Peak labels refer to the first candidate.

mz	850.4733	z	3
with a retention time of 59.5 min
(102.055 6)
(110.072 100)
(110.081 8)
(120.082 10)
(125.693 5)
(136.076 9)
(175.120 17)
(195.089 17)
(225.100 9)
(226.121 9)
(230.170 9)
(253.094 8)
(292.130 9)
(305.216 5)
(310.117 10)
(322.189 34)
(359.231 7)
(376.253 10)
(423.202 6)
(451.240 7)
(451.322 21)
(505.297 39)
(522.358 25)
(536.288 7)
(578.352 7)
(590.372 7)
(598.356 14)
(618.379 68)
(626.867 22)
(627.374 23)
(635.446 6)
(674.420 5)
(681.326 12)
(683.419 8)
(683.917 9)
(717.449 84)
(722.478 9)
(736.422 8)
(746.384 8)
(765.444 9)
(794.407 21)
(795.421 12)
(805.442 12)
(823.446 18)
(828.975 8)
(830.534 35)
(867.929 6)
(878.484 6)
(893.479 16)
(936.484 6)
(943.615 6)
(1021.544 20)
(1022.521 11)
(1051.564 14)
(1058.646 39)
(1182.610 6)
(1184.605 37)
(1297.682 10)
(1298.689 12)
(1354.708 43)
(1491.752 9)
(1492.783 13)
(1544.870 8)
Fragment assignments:
- Imm-E, 102.055
- Imm-H, 110.072
- Imm-F, 120.082
- Imm-Y, 136.076
- y1, 175.120
- int. HG, 195.089
- int. DH-CO, 225.100
- y3^2, 226.121
- int. DH, 253.094
- int. YQ, 292.130
- cleaved tag, 305.216
- int. DHG, 310.117
- y2, 322.189
- b1, 376.253
- int. LDHG, 423.202
- b2, 505.297
- b8^2, 598.356
- b3, 618.379
- b9^2, 626.867
- b9^2 isotope, 627.374
- y5, 681.326
- b10^2, 683.419
- b10^2 isotope, 683.917
- b4, 717.449
- y12^2, 746.384
- y6, 794.407
- b12^2, 828.975
- b5, 830.534
- y7, 893.479
- b6, 943.615
- y8, 1021.544
- b7, 1058.646
- y9, 1184.605
- y10, 1297.682
- y10 isotope, 1298.689
- y11, 1354.708
- y12, 1491.752
Proposed sequence: [TMTpro]-AEIVLLDHGLYQVLTEEFR
Assignment confidence: firm
PTMs: a TMTpro tag on the N-terminus; Elemental formula: C111[13C]7H186N26[15N]2O34; Precursor mass error: +4.7 ppm; Intensity explained: 76%; From protein: AarF domain-containing protein kinase 1 (Adck1, Q9D0L4); Residues: 325-343; Order not shown by the fragments: T15-E16

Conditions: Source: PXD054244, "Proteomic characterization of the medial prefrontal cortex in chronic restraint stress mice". Sample species: Mus musculus. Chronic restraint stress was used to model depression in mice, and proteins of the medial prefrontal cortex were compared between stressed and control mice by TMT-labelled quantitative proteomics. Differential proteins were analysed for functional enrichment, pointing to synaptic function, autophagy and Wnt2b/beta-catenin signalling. Experimental condition: material: medial prefrontal cortex. Digested with trypsin. MS/MS acquired on Orbitrap Fusion Lumos.